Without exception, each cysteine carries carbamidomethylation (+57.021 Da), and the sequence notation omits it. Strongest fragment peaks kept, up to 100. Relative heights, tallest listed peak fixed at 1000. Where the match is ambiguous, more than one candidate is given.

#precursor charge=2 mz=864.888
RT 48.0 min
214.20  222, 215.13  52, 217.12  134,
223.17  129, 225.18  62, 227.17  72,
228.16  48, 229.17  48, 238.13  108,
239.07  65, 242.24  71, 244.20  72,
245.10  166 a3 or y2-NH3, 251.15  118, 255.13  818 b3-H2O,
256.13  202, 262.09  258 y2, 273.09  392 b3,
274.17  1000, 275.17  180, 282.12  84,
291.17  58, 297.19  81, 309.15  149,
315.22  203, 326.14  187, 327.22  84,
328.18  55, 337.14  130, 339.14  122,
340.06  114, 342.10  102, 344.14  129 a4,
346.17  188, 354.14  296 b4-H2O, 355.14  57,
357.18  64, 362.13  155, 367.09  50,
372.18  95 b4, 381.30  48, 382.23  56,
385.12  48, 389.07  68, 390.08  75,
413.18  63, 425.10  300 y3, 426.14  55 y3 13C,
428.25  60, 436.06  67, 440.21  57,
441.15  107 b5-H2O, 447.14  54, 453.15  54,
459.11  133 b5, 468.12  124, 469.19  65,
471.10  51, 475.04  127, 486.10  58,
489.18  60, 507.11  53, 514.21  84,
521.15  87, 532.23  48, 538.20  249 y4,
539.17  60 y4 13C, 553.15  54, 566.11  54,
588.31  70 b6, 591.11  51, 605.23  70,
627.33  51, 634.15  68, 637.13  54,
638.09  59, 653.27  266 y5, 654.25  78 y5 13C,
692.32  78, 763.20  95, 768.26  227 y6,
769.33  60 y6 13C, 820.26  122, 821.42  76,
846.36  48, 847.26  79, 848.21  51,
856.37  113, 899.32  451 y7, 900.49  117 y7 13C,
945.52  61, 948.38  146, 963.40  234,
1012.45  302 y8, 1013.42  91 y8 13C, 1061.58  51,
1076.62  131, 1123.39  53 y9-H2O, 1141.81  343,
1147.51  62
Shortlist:
* GQSVSEEIMDDLYDK, 0.99
Mods: none
Formula: C72H113N17O30S
Matched intensity: 37%
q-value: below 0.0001
Protein: Phage integrase (zpaO, S5DPV4)
Position in protein: 509-523
Precursor neutral mass: 1727.761 Da
Residues whose order the peaks leave open: G1-S3, D14-K15

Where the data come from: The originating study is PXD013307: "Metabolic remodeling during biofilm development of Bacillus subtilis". Taxon: Bacillus subtilis subsp. subtilis NCIB 3610 = ATCC 6051 = DSM 10. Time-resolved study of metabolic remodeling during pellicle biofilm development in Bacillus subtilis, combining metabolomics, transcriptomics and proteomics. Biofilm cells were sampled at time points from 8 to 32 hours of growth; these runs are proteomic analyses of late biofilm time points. Sample details: strain: NCIB 3610; material: pellicle biofilm cells; time: 32 h. The digestion used trypsin. MS2 fragmentation method: HCD. Fragments were measured at unit resolution, so match them within 0.5 m/z.